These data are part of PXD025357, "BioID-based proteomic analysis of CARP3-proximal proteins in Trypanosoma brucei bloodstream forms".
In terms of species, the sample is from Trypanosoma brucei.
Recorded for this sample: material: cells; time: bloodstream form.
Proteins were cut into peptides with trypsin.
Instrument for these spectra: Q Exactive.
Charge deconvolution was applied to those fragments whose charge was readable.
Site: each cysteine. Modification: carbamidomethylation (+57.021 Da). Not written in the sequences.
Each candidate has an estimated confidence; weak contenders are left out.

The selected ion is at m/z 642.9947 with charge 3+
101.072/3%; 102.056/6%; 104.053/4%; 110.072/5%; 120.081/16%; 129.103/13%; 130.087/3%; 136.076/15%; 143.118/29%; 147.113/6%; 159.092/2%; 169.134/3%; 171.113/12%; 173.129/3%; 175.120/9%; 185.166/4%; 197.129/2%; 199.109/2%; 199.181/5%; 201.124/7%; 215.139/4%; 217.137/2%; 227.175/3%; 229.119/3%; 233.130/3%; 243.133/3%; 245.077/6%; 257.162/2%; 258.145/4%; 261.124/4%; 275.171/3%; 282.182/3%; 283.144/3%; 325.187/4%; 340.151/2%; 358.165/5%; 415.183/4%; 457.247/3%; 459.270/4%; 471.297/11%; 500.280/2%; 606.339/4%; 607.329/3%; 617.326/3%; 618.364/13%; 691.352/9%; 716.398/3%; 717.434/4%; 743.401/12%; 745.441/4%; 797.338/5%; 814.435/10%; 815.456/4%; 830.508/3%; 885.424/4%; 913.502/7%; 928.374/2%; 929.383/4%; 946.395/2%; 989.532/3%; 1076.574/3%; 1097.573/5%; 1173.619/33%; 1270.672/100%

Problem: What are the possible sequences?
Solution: GIEDLEPPYVAHFGNLR
Estimated probability: 0.99

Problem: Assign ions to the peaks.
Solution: [(102.06, "E immonium"), (110.07, "H immonium"), (120.08, "F immonium"), (136.08, "Y immonium"), (143.12, "a2"), (171.11, "b2"), (175.12, "y1"), (201.12, "int DL-CO"), (215.14, "int IE-CO"), (229.12, "int DL"), (233.13, "int PY-CO"), (243.13, "int IE"), (245.08, "int ED"), (261.12, "int PY"), (415.18, "b4"), (457.25, "int PPYV"), (459.27, "y4"), (606.34, "y5"), (691.35, "y12-H2O^2"), (743.40, "y6"), (814.44, "y7"), (913.50, "y8"), (1076.57, "y9"), (1173.62, "y10"), (1270.67, "y11")]

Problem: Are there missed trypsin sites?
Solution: No missed cleavages.

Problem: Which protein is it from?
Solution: RRM domain-containing protein (Tb03.27F10.290, Q57WY6), residues 80 to 96.

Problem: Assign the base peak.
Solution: That's y11 at m/z 1270.672, in other words the last 11 residues (PPYVAHFGNLR), charge 1+.